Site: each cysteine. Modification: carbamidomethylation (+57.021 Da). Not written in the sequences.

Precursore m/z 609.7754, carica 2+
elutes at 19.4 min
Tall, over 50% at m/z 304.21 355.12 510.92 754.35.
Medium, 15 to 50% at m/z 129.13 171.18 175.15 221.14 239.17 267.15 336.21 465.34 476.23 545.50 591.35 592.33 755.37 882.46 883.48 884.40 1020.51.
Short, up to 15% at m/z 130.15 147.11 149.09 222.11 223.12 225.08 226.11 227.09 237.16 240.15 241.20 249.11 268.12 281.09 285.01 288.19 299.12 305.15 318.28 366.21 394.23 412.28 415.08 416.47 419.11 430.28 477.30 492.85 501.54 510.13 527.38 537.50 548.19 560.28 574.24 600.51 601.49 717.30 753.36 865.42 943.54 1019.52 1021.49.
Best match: VVHEYN(deam)GDER
Reliability: fairly high
Modifications: deamidation on N6 | Monoisotopic mass: 1217.5313 Da | Precursor mass error: +4.1 ppm | Share of listed intensity explained: 48% | Backbone bonds with an ion: 9 of 9 | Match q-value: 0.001 | Protein match: Cytochrome C oxidase subunit IV (PMID:12467979) (trCOIV, Q4GYG7) | Position in protein: 310-319
Labelled peaks:
- 171.18: a2
- 175.15: y1
- 304.21: y2
- 318.28: b3-H2O
- 336.21: b3
- 419.11: y3
- 465.34: b4
- 476.23: y4
- 477.30: y4 iso1
- 510.92: y8++
- 560.28: y9++
- 574.24: y5-NH3
- 591.35: y5
- 754.35: y6
- 755.37: y6 iso1
- 865.42: y7-H2O
- 883.48: y7
- 884.40: y7 iso1
- 1020.51: y8
- 1021.49: y8 iso1

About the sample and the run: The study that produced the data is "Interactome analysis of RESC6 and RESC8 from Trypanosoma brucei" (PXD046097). The origin of the sample is Trypanosoma brucei. The sample: strain: procyclic form 29-13; material: mitochondrial extract; extract: streptavidin pulldown of biotinylated proteins; genotype: RESC8-TurboID, RESC14 RNAi. Protein cleavage by trypsin. Instrument and fragmentation method: Orbitrap Fusion Lumos, HCD. Fragment masses are of low resolution, good to about 0.5 m/z.